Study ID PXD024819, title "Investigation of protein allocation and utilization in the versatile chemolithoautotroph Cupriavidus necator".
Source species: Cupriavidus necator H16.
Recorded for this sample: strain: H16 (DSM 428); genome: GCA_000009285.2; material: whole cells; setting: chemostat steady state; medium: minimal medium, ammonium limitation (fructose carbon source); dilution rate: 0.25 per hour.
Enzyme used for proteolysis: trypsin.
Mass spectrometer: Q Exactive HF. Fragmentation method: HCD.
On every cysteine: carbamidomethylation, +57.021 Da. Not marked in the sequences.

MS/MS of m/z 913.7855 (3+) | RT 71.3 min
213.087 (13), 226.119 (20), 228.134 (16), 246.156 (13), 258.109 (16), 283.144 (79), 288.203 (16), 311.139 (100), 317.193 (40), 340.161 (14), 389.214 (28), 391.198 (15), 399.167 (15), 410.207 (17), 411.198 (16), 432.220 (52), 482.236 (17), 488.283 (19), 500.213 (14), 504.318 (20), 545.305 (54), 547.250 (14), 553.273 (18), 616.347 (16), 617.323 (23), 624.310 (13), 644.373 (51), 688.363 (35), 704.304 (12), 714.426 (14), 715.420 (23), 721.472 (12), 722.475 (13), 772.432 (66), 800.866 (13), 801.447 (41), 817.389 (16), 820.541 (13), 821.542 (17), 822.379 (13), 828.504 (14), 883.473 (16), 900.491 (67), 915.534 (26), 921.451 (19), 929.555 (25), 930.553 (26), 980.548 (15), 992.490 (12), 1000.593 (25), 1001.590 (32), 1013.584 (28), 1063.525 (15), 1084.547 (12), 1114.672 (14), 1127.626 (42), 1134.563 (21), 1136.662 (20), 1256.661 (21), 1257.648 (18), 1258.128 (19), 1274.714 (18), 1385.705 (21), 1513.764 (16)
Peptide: YFVPDWTFGIQEENLQQVIDAAR
Estimated confidence: 99%
Modified residues: none; Monoisotopic mass: 2738.3340 Da; Mass error: +0.2 ppm; Taxon: Cupriavidus necator; Order taken from the database: Y1-F2, P4-I10, A22-R23
Matched peaks:
213.087 13 internal-PD
226.119 20 ?
228.134 16 internal-NL
246.156 13 y2
258.109 16 internal-QE
283.144 79 a2
288.203 16 ?
311.139 100 b2
317.193 40 y3
340.161 14 ?
389.214 28 ?
391.198 15 ?
399.167 15 internal-PDW
410.207 17 b3
411.198 16 ?
432.220 52 y4
482.236 17 ?
488.283 19 ?
500.213 14 internal-PDWT
504.318 20 ?
545.305 54 y5
547.250 14 ?
553.273 18 ?
616.347 16 ?
617.323 23 ?
624.310 13 ?
644.373 51 y6
688.363 35 ?
704.304 12 internal-PDWTFG
714.426 14 ?
715.420 23 ?
721.472 12 ?
722.475 13 ?
772.432 66 y7
800.866 13 ?
801.447 41 ?
817.389 16 ?
820.541 13 ?
821.542 17 ?
822.379 13 ?
828.504 14 ?
883.473 16 ?
900.491 67 y8
915.534 26 ?
921.451 19 ?
929.555 25 ?
930.553 26 ?
980.548 15 ?
992.490 12 ?
1000.593 25 ?
1001.590 32 ?
1013.584 28 y9
1063.525 15 ?
1084.547 12 ?
1114.672 14 ?
1127.626 42 y10
1134.563 21 ?
1136.662 20 ?
1256.661 21 y11
1257.648 18 ?
1258.128 19 ?
1274.714 18 ?
1385.705 21 y12
1513.764 16 y13